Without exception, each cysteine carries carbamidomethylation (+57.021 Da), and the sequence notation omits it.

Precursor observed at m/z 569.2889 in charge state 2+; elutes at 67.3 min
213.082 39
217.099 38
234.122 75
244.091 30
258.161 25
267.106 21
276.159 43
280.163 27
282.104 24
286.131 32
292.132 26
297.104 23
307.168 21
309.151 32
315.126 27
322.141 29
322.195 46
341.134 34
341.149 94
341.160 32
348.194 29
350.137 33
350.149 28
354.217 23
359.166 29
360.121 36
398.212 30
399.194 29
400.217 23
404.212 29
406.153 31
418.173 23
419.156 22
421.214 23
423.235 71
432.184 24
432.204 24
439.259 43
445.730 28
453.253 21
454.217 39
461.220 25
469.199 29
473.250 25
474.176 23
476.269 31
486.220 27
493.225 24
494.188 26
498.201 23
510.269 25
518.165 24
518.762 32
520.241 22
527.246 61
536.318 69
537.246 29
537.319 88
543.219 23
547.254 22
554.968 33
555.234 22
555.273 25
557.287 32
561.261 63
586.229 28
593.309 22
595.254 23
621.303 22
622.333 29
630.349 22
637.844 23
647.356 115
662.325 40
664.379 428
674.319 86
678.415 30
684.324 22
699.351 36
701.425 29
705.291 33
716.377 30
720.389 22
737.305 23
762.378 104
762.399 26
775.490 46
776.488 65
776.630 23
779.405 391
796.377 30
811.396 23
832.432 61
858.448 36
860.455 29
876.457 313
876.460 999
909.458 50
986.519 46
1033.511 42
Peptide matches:
1. NFPDQITFR [high, 99%]
Mods: none
Intensity explained: 30%
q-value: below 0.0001
From protein: NADH-ubiquinone oxidoreductase 51 kDa subunit homolog SPBC18E5.10, mitochondrial (SPBC18E5.10, O94500)
Organism: Schizosaccharomyces pombe
Observed mass: 1136.563 Da
Order not fixed by the main ion series: N1-F2, T7-R9
Fragment matches: 664.38: y5, 779.41: y6, 876.46: y7, 647.36: y5-NH3, 762.38: y6-NH3, 234.12: a2, 423.24: y3, 536.32: y4, 858.45: y7-H2O, 341.16: b3-H2O

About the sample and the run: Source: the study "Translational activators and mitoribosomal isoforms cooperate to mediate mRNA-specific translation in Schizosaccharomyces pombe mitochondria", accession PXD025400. Sample organism: Schizosaccharomyces pombe 927. The study identifies translational activators (Cbp7, Cbp8) and partners controlling Cytb and Cox1 synthesis in fission yeast mitochondria. cMyc-tagged Cbp7, Mrh5 and Ppr4 were immunoprecipitated from mitochondrial extracts, with an untagged wild type as control, and co-purifying proteins were identified by LC-MS/MS. Proteins were digested with trypsin. These spectra were measured on timsTOF Pro.